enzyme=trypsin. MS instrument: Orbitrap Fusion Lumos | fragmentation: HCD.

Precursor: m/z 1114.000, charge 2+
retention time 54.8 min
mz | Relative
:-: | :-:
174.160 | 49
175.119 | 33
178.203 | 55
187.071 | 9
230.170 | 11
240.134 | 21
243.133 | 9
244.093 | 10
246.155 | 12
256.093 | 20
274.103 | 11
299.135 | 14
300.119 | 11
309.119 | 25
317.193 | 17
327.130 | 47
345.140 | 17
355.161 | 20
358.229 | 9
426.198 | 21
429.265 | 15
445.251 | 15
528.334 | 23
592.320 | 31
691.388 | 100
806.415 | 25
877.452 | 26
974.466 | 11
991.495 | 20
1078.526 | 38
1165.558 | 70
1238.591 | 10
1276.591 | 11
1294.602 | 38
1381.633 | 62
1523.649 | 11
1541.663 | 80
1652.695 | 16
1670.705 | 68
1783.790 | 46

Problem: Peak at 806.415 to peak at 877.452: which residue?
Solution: The gap amounts to 71.037; the matching residue is alanine (A) at residue mass 71.037.

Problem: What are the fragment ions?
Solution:
y1: 175.119
y2: 246.155
y3: 317.193
y4: 445.251
y5: 592.320
y6: 691.388
y7: 806.415
y8: 877.452
y9: 991.495
y10: 1078.526
y11: 1165.558
y12: 1294.602
y13: 1381.633
y14: 1541.663
y15: 1670.705
y16: 1783.790
b2: 187.071
b3: 244.093
b4: 345.140
y9-NH3: 974.466
y12-H2O: 1276.591
y14-H2O: 1523.649
y15-H2O: 1652.695
b4-H2O: 327.130
b5-H2O: 426.198
LE internal: 243.133
DGT-H2O internal: 256.093
DGT internal: 274.103

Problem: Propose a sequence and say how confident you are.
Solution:
- ADGTVLEC[Carbamidomethyl]SESSNADVFQAAR [99%]

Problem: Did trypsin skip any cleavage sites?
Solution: Count: 0.